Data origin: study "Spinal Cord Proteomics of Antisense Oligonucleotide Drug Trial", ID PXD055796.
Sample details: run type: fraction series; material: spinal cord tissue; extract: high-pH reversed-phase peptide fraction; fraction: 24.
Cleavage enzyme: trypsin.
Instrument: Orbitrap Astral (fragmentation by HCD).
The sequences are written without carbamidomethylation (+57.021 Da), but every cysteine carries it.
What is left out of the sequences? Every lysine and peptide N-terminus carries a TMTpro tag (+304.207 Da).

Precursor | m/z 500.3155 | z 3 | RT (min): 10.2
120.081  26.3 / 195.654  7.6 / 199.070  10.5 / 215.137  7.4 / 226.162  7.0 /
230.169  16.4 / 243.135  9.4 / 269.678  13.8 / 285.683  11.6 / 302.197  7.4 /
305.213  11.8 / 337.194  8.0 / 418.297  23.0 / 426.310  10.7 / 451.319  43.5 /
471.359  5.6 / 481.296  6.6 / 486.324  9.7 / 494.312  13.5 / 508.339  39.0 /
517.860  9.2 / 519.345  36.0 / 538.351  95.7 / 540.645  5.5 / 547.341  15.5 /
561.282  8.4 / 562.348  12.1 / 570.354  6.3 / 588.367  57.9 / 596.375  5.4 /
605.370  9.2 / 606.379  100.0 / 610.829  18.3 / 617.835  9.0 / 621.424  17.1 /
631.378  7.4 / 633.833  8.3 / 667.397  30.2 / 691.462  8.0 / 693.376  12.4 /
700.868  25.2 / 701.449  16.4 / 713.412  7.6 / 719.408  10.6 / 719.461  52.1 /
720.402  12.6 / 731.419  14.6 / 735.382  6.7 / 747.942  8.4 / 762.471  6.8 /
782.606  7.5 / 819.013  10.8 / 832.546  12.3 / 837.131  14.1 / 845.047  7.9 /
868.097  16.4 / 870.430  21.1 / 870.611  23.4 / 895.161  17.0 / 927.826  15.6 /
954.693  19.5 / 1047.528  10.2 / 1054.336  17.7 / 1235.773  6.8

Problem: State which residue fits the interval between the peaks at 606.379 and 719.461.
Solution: gap=113.082; residue=leucine or isoleucine (L/I); residue mass=113.084

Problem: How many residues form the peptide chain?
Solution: Number of residues: 8.

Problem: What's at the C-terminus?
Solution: Lysine (K)

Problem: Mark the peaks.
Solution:
mz,ion
451.32,y1
226.16,y1^2+
538.35,y2
269.68,y2^2+
667.40,y3
418.30,b1
519.35,b2
606.38,b3
719.46,b4
832.55,b5
762.47,y4-H2O
588.37,b3-H2O
701.45,b4-H2O
691.46,a4
494.31,precursor-H2O^3+
215.14,internal-LE-CO
243.14,internal-LE
305.21,cleaved tag

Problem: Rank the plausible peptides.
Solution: LTSLLESK (high)

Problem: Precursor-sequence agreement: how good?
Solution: The calculated value is m/z 500.3161, and the resulting error is -1.1 ppm.

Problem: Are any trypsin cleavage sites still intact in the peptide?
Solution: The peptide contains none.